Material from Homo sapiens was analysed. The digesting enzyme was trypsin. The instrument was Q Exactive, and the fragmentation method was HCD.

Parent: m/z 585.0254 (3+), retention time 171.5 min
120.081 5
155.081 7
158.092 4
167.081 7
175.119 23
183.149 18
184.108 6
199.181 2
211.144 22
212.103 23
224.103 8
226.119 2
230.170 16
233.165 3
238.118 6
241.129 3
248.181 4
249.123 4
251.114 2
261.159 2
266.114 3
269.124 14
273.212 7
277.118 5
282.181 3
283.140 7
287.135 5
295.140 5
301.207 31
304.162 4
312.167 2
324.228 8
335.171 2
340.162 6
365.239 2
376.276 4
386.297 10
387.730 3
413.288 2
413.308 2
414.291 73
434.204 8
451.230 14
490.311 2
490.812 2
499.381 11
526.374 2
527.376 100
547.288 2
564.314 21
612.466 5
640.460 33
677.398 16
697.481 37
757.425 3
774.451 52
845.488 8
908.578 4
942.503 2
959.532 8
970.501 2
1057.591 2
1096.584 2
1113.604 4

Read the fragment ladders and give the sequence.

Given a precursor m/z of 585.0254 and a charge of 3+, the neutral mass equals 1752.054 Da.

y ladder from the C-terminus, baseline water + proton = 19.018:
y1 175.119: +156.101 = R
y2 304.162: +129.043 = E
y3 451.230: +147.068 = F
y4 564.314: +113.084 = L/I
y5 677.398: +113.084 = L/I
y6 774.451: +97.053 = P
y7 845.488: +71.037 = A
y8 959.532: +114.044 = N
y10 1113.604: +154.072 = a gap that fits G + P (order open)
Subtracting the last y ion from MH+: 639.46 = unidentified residues

b series | from N-terminus | start H+ (1.007):
b1 301.207: +300.200 = A with the terminal +229.16
b2 414.291: +113.084 = L/I
b3 527.376: +113.085 = L/I
b4 640.460: +113.084 = L/I
b5 697.481: +57.021 = G
b7 908.578: +211.097 = a gap that fits N + P (order open)

From b 697.481, y 959.532 and the neutral mass: 97.06 = P

This spectrum was matched to (tmt)-ALLIGPNAPLIFER, which has a computed mass of 1752.050 Da. The ladders do not distinguish L from I.

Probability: 0.99
Identified fragments: 120.081: imm F, 155.081: int. GP, 158.092: y1-17, 175.119: y1, 183.149: int. PL-28, 184.108: int. PN-28, 211.144: int. PL, 212.103: int. PN, 226.119: y3^2, 230.170: intact tag, 233.165: int. IF-28, 249.123: int. FE-28, 261.159: int. IF, 269.124: int. GPN, 273.212: a1, 277.118: int. FE, 282.181: int. APL, 283.140: int. PNA, 287.135: y2-17, 301.207: b1, 304.162: y2, 324.228: int. PLI, 340.162: int. GPNA, 386.297: a2, 387.730: y6^2, 414.291: b2, 434.204: y3-17, 451.230: y3, 499.381: a3, 527.376: b3, 547.288: y4-17, 564.314: y4, 612.466: a4, 640.460: b4, 677.398: y5, 697.481: b5, 757.425: y6-17, 774.451: y6, 845.488: y7, 908.578: b7, 942.503: y8-17, 959.532: y8, 1096.584: y10-17, 1113.604: y10